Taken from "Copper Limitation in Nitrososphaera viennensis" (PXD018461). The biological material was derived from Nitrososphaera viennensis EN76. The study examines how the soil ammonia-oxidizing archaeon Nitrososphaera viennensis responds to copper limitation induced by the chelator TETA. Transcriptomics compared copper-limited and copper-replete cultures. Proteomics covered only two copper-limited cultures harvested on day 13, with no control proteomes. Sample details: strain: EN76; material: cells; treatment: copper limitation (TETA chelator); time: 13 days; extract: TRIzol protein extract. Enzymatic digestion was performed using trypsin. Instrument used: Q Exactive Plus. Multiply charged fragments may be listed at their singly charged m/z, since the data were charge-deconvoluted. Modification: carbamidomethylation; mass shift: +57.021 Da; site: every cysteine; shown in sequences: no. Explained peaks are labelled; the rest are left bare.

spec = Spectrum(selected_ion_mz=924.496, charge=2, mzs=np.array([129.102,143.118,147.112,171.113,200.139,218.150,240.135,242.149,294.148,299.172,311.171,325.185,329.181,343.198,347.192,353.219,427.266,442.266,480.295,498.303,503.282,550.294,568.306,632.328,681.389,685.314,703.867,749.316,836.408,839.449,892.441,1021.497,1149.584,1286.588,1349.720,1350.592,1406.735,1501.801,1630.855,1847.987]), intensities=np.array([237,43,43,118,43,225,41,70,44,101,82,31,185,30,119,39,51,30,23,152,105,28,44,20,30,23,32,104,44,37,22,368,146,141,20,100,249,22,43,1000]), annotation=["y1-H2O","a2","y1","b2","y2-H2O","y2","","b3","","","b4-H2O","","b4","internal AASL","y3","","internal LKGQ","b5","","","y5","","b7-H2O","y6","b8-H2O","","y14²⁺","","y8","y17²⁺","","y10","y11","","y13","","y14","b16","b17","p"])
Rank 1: VAASLGSLKGQGFEGVEAK
P(correct): 99%
Also possible: none
Modified residues: none; Formula: C81H134N22O27; Share of listed intensity explained: 80%; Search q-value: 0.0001; Protein: Gins51 C-terminal domain-containing protein (NVIE_018540, A0A060HHN6); Location: 37-55; Protein's organism: Nitrososphaera viennensis; Neutral mass: 1846.977 Da; Order not fixed by the main ion series: V1-A2, S7-L8, G10-Q11, G12-F13, G15-V16